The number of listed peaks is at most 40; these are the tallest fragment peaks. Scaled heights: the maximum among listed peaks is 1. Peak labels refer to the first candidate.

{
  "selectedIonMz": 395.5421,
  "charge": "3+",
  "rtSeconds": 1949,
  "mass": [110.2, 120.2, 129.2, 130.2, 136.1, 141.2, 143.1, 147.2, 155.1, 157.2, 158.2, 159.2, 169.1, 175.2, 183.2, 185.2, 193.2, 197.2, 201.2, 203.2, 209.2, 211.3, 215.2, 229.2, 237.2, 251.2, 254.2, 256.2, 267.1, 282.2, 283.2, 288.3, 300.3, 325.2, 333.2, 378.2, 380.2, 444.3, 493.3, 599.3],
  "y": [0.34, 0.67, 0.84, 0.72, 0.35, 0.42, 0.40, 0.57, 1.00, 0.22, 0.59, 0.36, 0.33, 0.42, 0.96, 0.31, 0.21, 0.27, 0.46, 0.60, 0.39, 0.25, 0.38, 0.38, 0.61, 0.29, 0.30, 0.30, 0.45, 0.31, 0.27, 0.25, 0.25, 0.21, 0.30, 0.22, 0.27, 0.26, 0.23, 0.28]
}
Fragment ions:
110.2  H immonium
147.2  y1
203.2  a2
237.2  b4++
300.3  y4++
333.2  y2
444.3  y3-H2O
599.3  y4
Proposed sequence: MVELLHEWK
Posterior probability: 90%
Elemental formula: C55H85N13O14S
Matched intensity: 20%
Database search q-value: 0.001
Protein's organism: Escherichia coli
Measured neutral mass: 1183.604 Da
Order not shown by the fragments: M1-L4, H6-E7

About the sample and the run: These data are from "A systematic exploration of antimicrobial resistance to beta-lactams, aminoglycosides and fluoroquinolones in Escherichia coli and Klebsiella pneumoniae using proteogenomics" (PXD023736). Sample organism: Escherichia coli. Sample conditions: material: cell pellet; medium: Mueller-Hinton II broth; time: overnight culture. For digestion, trypsin was used. Run on Orbitrap Fusion Lumos, fragmented with HCD. Expect fragment mass errors of up to 0.5 m/z.